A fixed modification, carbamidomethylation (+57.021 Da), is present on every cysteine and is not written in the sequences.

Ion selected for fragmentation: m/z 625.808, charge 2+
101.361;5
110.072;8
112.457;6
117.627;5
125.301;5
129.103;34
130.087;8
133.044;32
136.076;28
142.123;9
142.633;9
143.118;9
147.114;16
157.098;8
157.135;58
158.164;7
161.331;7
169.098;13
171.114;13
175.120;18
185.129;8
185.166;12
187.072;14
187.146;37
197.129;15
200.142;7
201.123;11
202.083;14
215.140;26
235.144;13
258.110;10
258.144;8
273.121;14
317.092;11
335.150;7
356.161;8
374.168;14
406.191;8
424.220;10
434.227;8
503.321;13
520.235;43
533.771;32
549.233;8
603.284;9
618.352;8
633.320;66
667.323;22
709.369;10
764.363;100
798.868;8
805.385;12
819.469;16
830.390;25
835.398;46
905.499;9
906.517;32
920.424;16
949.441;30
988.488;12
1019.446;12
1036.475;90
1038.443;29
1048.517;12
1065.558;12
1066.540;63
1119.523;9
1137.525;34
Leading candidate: ITSNAMINACR (confident)
Mods: only the fixed ones
Formula: C49H87N17O17S2
Theoretical neutral mass: 1249.5907 Da
Intensity explained: 46%
Bond coverage: 10 of 10
Stretches of unproven order: none
Peak identities:
133.044,immonium C(cam)
175.120,y1
187.146,a2
197.129,b2-H2O
202.083,internal-SN
215.140,b2
273.121,internal-SNA
335.150,y2
374.168,y6-NH3^2
406.191,y3
520.235,y4
633.320,y5
764.363,y6
835.398,y7
949.441,y8
1019.446,y9-NH3
1036.475,y9
1119.523,y10-H2O
1137.525,y10

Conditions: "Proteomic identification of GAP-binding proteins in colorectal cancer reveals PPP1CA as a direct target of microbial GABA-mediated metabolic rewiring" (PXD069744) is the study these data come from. Sample from Homo sapiens. Conditions of this sample: strain: RKO; material: cell lysate; health: colorectal cancer; treatment: glyceraldehyde 3-phosphate. Digestion of the proteins employed trypsin. Note that the data were acquired on Orbitrap Fusion Lumos with HCD fragmentation.